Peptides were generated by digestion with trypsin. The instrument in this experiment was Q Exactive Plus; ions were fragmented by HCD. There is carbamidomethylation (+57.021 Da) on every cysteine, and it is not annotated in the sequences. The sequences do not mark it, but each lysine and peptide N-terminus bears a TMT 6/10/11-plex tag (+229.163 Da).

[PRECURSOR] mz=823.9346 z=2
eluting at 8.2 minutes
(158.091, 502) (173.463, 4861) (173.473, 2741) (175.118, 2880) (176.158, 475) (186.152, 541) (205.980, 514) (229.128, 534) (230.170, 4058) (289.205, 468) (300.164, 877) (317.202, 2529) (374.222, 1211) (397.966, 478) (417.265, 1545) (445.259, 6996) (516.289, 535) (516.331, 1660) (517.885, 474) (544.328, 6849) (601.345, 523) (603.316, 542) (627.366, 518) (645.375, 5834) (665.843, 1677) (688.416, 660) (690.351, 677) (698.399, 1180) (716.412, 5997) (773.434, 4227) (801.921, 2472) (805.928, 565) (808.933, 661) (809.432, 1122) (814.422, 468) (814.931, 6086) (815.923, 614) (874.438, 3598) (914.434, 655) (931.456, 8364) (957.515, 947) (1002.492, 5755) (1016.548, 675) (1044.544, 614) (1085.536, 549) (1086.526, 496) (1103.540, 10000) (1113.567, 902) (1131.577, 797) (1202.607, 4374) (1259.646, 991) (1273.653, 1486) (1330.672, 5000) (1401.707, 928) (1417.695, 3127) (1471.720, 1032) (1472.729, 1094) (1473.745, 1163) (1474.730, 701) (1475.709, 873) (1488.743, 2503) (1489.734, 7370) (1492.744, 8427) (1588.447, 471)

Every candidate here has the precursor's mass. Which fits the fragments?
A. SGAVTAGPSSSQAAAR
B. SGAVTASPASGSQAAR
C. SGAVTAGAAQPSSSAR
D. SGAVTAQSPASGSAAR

It's A: SGAVTAGPSSSQAAAR.

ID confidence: 99%
Peak assignments:
m/z 175.12: y1+
m/z 516.29: y5+
m/z 603.32: y6+
m/z 690.35: y7+
m/z 874.44: y9+
m/z 931.46: y10+
m/z 1002.49: y11+
m/z 1103.54: y12+
m/z 1202.61: y13+
m/z 1273.65: y14+
m/z 665.84: y15++
m/z 317.20: b1+
m/z 374.22: b2+
m/z 445.26: b3+
m/z 544.33: b4+
m/z 645.38: b5+
m/z 716.41: b6+
m/z 773.43: b7+
m/z 957.52: b9+
m/z 1044.54: b10+
m/z 1131.58: b11+
m/z 1259.65: b12+
m/z 1330.67: b13+
m/z 1401.71: b14+
m/z 158.09: y1-NH3+
m/z 229.13: y2-NH3+
m/z 300.16: y3-NH3+
m/z 914.43: y10-NH3+
m/z 1085.54: y12-H2O+
m/z 1086.53: y12-NH3+
m/z 627.37: b5-H2O+
m/z 698.40: b6-H2O+
m/z 1113.57: b11-H2O+
m/z 289.21: a1+
m/z 417.27: a3+
m/z 516.33: a4+
m/z 688.42: a6+
m/z 1016.55: a10+
m/z 814.93: p-H2O++
m/z 230.17: whole tag